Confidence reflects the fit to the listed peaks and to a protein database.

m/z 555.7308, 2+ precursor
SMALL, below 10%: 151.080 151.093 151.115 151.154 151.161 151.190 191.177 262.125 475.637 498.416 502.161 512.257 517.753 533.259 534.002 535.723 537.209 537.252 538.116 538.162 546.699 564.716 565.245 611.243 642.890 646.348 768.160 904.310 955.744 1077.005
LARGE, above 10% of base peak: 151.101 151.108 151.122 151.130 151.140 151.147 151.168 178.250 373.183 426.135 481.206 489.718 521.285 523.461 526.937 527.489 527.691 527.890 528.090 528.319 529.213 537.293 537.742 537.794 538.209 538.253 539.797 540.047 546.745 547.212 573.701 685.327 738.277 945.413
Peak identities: 426.135: y3 +M[Oxidation]EM | 738.277: y6 +PSQ | 373.183: b3 +SRE | 685.327: b6 +PSQ | 481.206: b8^2 +M[Oxidation]E | 547.212: prec-NH3^2
Likeliest peptide: SREPSQM[Oxidation]EM, favoured, 70%; alternatively SREPSQMEM[Oxidation], outside chance, 20%
The peaks do not settle the modification site.
From protein: Protein PRRC2B (PRRC2B, Q5JSZ5) | Residues: 2125-2133 | Taxon: Homo sapiens | Precursor neutral mass: 1109.447 Da

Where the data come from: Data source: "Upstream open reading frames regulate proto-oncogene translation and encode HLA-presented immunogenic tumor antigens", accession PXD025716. The sample material stems from Homo sapiens. Sample details: material: CD34-enriched hematopoietic progenitor cells from mobilized blood; clinical group: benign (no hematological malignancy); extract: HLA class I peptides (W6/32 immunoaffinity); method: nano-LC-MS/MS, Orbitrap Fusion Lumos, CID, positive. A protease was not used on the sample before the peptides were measured. The experiment used CID for fragmentation.